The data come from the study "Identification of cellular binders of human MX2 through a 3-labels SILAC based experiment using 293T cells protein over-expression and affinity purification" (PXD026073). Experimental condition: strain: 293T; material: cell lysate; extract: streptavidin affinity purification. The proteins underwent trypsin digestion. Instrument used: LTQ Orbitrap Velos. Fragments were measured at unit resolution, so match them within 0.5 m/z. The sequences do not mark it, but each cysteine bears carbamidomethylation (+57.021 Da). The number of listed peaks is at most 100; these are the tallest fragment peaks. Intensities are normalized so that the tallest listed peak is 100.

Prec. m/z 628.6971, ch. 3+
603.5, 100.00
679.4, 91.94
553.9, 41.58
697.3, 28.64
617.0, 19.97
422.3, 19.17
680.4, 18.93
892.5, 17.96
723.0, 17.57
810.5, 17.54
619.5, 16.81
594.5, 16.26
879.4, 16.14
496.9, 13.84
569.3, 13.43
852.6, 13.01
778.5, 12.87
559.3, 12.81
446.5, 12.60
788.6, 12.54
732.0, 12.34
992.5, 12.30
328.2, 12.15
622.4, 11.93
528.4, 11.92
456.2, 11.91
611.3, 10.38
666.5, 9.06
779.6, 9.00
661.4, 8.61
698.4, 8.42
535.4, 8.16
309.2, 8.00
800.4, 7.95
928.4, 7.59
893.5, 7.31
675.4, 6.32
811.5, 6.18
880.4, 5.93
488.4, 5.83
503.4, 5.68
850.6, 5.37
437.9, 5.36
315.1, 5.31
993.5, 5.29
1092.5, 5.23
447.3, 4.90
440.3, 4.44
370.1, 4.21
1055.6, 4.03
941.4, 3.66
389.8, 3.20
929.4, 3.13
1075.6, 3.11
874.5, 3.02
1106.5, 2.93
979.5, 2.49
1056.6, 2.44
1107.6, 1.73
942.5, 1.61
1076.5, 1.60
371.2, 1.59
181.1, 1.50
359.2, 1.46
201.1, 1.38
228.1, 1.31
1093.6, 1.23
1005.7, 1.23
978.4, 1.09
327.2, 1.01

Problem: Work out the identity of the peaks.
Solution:
y1	181.1
y2	309.2
y3	422.3
y4	535.4
y5	622.4
y6	679.4
y7	778.5
y7++	389.8
y8	892.5
y9++	503.4
y16++	850.6
b9	879.4
b9++	440.3
b10	992.5
b10++	496.9
b11	1106.5
b11++	553.9
b14++	675.4
b15++	732.0
b16++	788.6
b17++	852.6
y8-H2O	874.5
b14-H2O++	666.5
b15-H2O++	723.0
b12-H2O++ or y11-H2O++	594.5
y11++ or b12++	603.5
y6-H2O or b7-H2O	661.4
y6 iso1	680.4
b9 iso1	880.4
y8 iso1	893.5
b10 iso1	993.5
b11 iso1	1107.6

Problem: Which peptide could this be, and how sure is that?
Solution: ALVSHNGSLINVGSLLQR(+6)
Estimated confidence: almost certain, 99%

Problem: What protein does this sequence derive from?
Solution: Cell cycle and apoptosis regulator protein 2 (CCAR2, Q8N163), residues 801 to 818.

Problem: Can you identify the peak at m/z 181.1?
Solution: Ion: y1. m/z: 181.1. Corresponds to the last residue (R), charge 1+.

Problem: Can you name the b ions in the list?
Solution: b9, b10, b11, b14, b15, b16 and b17.